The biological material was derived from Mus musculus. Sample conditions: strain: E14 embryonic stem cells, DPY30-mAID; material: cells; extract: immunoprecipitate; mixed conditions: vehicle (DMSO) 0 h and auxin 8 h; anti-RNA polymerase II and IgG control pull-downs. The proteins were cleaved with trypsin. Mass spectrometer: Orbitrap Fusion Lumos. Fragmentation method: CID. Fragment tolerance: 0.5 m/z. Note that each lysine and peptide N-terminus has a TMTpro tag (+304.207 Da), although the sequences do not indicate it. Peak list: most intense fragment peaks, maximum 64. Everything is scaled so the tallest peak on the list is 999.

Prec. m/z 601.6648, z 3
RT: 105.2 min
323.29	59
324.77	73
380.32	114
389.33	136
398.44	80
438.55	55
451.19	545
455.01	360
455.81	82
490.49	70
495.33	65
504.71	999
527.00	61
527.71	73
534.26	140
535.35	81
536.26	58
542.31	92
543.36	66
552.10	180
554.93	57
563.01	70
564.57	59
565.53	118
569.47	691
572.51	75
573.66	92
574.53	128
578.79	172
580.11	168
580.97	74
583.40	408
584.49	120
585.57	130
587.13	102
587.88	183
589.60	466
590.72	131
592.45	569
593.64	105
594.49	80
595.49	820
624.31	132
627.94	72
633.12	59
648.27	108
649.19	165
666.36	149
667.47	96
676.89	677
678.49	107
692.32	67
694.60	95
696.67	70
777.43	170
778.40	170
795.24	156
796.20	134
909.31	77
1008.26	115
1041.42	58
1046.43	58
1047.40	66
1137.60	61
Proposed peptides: {"GESAM(+15.99)LVENTK": "99%"}
Modifications: oxidation on M5
Calculated monoisotopic mass: 1801.9741 Da
Explained intensity: 47%
Backbone bonds with an ion: 6 of 10
Protein match: Reticulon-4 (Rtn4, Q99P72)
Protein positions: 294-304
Assigned peaks: b5 2+ or y4 2+ (398.44), y1 (451.19), b6 2+ (455.01), b7 2+ or y6 2+ (504.71), y2-H2O (534.26), y2 (552.10), b8 2+ (569.47), precursor-H2O 3+ (595.49), b4 (649.19), y3 (666.36), b10 2+ (676.89), y4 (795.24), b6 (909.31), b7 (1008.26)